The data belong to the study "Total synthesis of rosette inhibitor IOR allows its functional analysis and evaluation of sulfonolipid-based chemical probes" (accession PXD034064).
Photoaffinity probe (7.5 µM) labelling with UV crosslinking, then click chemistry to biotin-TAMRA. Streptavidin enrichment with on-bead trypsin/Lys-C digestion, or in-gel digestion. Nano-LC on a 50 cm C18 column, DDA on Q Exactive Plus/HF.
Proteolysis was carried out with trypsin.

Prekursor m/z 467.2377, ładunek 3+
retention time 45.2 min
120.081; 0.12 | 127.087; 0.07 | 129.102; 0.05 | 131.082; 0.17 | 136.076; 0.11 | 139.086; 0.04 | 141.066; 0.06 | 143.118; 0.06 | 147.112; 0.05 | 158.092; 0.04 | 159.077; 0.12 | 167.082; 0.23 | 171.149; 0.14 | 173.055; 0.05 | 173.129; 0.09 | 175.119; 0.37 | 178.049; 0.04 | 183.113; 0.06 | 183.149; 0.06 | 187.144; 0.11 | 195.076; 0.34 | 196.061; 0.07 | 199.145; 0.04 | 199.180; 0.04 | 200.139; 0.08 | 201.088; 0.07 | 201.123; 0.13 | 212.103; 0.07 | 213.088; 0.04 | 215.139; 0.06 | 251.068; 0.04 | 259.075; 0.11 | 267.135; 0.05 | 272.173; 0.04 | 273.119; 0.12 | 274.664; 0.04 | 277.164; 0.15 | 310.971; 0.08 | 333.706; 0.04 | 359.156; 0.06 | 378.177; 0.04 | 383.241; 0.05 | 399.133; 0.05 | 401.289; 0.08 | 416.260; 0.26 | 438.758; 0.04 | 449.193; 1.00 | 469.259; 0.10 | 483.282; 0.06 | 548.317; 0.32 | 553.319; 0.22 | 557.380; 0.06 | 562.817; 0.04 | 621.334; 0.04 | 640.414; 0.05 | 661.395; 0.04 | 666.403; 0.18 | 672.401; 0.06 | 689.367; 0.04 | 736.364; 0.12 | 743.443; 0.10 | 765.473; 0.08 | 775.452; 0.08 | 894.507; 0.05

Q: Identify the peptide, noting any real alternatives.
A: EM[+15.9949]GTAEVLHGLAR
ID confidence: 0.99
Other contenders: n/a

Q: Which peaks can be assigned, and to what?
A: 175.12: y1; 416.26: y4; 553.32: y5; 666.40: y6; 277.16: y5^2; 259.08: b2-18; 765.47: y7; 359.16: internal GTAE; 483.28: y9^2; 894.51: y8; 383.24: y7^2; 213.09: b2-64; 158.09: y1-17; 438.76: y8-18^2; 333.71: y6^2

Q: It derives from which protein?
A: Uncharacterized protein (PTSG_09999, F2UP80, Salpingoeca rosetta), residues 814 to 826.

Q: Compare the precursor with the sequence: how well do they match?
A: Calculated m/z 467.2381 implies an error of -0.9 ppm.